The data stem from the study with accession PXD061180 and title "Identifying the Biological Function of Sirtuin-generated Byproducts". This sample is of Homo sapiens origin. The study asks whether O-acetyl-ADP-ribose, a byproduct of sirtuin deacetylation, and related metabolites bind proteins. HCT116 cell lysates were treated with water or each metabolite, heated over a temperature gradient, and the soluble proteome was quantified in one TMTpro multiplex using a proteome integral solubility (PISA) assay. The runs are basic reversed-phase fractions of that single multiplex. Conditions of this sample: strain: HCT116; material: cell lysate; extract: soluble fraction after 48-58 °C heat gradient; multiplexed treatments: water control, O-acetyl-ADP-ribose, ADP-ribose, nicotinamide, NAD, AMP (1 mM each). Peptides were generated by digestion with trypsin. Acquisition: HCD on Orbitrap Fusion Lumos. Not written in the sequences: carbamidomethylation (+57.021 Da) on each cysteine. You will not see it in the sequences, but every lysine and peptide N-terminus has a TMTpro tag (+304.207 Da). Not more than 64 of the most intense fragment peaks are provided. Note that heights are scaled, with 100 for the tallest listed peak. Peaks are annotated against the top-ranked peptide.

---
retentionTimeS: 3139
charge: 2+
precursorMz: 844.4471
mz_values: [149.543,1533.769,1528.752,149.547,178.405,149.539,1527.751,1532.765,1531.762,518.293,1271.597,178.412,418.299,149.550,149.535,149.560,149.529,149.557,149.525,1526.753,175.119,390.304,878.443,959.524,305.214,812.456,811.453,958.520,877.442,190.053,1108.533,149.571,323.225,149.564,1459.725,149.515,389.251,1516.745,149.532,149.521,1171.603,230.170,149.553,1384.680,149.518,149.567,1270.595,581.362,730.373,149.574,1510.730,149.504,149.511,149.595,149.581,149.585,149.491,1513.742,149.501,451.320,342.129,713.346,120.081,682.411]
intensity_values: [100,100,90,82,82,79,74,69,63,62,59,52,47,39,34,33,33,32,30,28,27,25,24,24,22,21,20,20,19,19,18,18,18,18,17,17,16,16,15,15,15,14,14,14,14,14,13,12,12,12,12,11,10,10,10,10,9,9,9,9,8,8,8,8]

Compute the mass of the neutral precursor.
A neutral mass of 1686.880 Da follows from (m/z − 1.00728) × 2.

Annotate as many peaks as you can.
518.293 -> y4, 418.299 -> b1, 175.119 -> y1, 390.304 -> a1, 959.524 -> b5 M+1, 305.214 -> cleaved tag, 812.456 -> b4 M+1, 811.453 -> b4, 958.520 -> b5, 877.442 -> y7, 389.251 -> y3, 1270.595 -> y10, 581.362 -> b2, 730.373 -> y6, 713.346 -> y6-NH3, 120.081 -> imm. F, 682.411 -> b3

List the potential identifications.
IYTEFPDETLR
Certainty: 99%
Competing matches: none in contention

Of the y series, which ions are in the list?
y1, y3, y4, y6, y7 and y10.

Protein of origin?
Integrator complex subunit 3 (INTS3, Q68E01), residues 746 to 756.

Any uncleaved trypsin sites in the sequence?
Zero.

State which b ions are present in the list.
b1, b2, b3, b4 and b5.